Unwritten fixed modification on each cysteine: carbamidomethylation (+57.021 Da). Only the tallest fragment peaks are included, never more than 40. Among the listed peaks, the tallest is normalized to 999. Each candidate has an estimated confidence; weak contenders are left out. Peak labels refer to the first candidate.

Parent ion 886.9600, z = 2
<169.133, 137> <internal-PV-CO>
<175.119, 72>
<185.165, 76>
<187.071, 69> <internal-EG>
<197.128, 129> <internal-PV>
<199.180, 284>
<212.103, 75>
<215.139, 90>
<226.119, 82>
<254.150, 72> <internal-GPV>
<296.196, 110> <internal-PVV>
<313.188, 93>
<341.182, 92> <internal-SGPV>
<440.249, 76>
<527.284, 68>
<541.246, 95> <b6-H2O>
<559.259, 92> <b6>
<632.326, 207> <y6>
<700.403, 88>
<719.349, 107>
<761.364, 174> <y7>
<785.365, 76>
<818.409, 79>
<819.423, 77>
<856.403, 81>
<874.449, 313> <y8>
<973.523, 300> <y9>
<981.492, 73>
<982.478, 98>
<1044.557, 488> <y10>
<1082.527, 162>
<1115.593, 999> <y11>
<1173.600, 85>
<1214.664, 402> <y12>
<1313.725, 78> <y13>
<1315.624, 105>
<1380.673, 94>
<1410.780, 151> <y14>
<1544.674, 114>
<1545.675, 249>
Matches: {"MSSGPVVAAVLEGEDAIK": "99%"}
Chemical formula: C76H129N19O27S | Precursor mass error: +1.6 ppm | Share of listed intensity explained: 62% | Backbone bonds with an ion: 9 of 17 | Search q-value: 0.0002 | Protein's organism: Aquifex aeolicus | Observed mass: 1771.905 Da | Termini: one end was not made by the enzyme | Residues whose order the peaks leave open: M1-G4, G13-K18

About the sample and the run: The sample under study is from Aquifex aeolicus. The sample: strain: VF5; material: cells; medium: SME mineral medium with thiosulfate under H2/CO2; time: late exponential phase; extract: total protein extract (5% SDS), S-Trap digestion. enzyme=trypsin. Instrument and fragmentation method: Q Exactive, HCD.